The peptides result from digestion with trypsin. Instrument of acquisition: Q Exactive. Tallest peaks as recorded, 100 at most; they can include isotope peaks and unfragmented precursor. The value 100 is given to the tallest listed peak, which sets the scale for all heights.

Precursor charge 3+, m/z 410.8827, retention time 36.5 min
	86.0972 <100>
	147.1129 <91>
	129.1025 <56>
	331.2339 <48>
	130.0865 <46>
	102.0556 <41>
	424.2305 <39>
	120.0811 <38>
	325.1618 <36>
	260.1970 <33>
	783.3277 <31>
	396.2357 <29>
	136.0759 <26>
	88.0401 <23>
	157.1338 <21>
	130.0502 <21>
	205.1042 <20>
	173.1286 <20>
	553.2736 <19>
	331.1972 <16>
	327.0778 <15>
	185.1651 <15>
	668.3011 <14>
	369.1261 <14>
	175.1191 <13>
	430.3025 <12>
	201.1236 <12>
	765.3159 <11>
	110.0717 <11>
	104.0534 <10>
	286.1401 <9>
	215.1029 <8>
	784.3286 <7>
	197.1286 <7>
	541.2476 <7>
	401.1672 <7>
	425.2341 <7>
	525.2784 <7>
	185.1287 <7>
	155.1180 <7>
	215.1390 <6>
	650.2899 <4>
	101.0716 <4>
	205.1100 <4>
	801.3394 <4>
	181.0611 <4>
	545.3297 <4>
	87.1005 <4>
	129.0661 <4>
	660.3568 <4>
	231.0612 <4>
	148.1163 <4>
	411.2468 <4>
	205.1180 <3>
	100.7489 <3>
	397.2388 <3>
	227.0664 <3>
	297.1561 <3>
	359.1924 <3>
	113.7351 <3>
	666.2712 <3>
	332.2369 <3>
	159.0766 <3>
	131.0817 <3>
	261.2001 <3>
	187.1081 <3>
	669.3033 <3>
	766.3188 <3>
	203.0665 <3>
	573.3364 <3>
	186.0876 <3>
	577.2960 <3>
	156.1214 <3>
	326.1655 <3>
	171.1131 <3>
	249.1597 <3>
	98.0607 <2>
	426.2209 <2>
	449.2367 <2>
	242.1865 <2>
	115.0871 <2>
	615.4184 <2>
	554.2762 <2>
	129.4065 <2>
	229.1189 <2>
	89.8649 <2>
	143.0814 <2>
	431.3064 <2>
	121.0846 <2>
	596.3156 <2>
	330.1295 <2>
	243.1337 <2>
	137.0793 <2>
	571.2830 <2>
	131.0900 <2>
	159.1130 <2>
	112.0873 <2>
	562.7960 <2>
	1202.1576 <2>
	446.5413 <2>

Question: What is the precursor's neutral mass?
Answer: 1229.626 Da, obtained as 3 × (m/z − 1.00728).

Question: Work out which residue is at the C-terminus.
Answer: K (lysine).

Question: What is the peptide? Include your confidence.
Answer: {"EGRVEDDVALK": "almost certain"}

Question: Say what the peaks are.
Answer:
immonium L/I	86.10
immonium L/I isotope	87.10
immonium D	88.04
a1	102.06
immonium R-NH3	112.09
y1-H2O	129.10
y1-NH3	130.09
y1-NH3 isotope	131.09
y1	147.11
y1 isotope	148.12
int AL-CO	157.13
a2	159.08
int VA	171.11
int AL	185.13
int DV-CO	187.11
int VE-CO	201.12
int DD-CO	203.07
int DV	215.10
int VE	229.12
int DD	231.06
y2-H2O	242.19
y2	260.20
y2 isotope	261.20
int DVA	286.14
b3-H2O	325.16
b3-H2O isotope	326.17
int DDV	330.13
y3	331.23
y3 isotope	332.24
int DDVA	401.17
b4-H2O	424.23
b4-H2O isotope	425.23
y4	430.30
y4 isotope	431.31
y5	545.33
b5-H2O	553.27
b5-H2O isotope	554.28
b5	571.28
y6	660.36
b6-H2O	668.30
b6-H2O isotope	669.30
b7-H2O	783.33
b7-H2O isotope	784.33
b7	801.34

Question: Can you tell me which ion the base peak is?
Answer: What appears at m/z 86.0972 is immonium L/I, namely the immonium ion of leucine or isoleucine.

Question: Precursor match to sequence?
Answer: The calculated value is m/z 410.8823, and the resulting error is +0.9 ppm.